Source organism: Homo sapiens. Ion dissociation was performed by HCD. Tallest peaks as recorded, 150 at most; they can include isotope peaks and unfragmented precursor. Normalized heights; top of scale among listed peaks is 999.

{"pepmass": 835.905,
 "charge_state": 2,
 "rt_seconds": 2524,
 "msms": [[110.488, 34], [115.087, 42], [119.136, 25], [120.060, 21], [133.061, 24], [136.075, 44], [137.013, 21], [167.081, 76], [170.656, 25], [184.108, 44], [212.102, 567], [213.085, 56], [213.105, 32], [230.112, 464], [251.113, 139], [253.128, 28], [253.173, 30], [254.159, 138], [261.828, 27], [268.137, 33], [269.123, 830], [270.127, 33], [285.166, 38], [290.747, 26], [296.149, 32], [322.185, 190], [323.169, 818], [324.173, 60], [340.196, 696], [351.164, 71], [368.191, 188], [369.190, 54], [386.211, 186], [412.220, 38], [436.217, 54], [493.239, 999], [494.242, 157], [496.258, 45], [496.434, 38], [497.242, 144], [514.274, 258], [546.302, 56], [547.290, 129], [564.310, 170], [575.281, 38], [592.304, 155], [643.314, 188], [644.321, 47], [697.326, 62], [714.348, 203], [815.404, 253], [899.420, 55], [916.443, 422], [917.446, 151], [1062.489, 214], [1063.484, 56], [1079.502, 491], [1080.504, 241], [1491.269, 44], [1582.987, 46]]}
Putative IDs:
- [Gln->pyro-Glu]-QLPNGVYTTAEQRPN (prob. 99%)
Modifications: cyclisation to pyroglutamate on the N-terminus | Theoretical neutral mass: 1669.8060 Da | Share of listed intensity explained: 72% | Cleavages seen: 11 of 14 | Observed mass: 1669.795 Da | Stretches of unproven order: Q1-N4
What each peak is:
  493.239 b5+
  269.123 int PNG
  212.102 y2-H2O+
  1079.502 y9+
  230.112 y2+
  916.443 y8+
  514.274 y4+
  815.404 y7+
  1080.504 y9+ isotope
  1062.489 y9-NH3+
  714.348 y6+
  643.314 y5+
  368.191 int PNGV
  386.211 y3+
  564.310 a6+
  494.242 b5+ isotope
  592.304 b6+
  917.446 y8+ isotope
  497.242 y4-NH3+
  254.159 int RP
  697.326 y6-NH3+
  213.085 y2-NH3+
  1063.484 y9-NH3+ isotope
  899.420 y8-NH3+
  369.190 int PNGV isotope
  436.217 b4+
  644.321 y5+ isotope
  496.258 y4-H2O+
  136.075 Y immonium
  285.166 int QR
  575.281 b6-NH3+
  270.127 int PNG isotope
  213.105 y2-H2O+ isotope
  133.061 y1+